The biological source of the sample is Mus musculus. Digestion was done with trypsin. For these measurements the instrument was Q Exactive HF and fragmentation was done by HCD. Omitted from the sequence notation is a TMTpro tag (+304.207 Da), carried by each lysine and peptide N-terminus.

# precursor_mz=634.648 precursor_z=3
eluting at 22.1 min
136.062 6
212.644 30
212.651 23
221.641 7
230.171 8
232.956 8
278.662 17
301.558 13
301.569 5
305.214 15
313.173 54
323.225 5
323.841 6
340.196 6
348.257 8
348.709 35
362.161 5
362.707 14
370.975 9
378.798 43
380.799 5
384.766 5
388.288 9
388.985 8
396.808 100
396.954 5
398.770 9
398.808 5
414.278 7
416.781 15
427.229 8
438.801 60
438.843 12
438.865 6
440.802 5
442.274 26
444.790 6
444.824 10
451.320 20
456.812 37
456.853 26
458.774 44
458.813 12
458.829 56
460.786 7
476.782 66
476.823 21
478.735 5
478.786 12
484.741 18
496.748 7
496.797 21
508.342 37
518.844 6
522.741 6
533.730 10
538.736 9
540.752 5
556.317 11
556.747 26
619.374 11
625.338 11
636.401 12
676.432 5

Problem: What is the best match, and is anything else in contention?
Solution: HNS(+79.97)VEDAEQGK (0.99)

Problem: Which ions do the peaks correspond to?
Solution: 451.320 y(1)+ +K, 508.342 y(2)+ +G, 636.401 y(3)+ +Q, 442.274 b(1)+ +H, 221.641 b(1)++, 556.317 b(2)+ +N, 278.662 b(2)++, 362.161 b(3)++ +S(+79.97), 533.730 b(6)++ +VED, 619.374 y(3)-NH3+, 625.338 b(3)-H3PO4+, 313.173 b(3)-H3PO4++, 362.707 b(4)-H3PO4++, 427.229 b(5)-H3PO4++, 484.741 b(6)-H3PO4++, 414.278 a(1)+, 305.214 intact tag

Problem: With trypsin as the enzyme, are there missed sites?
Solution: Zero.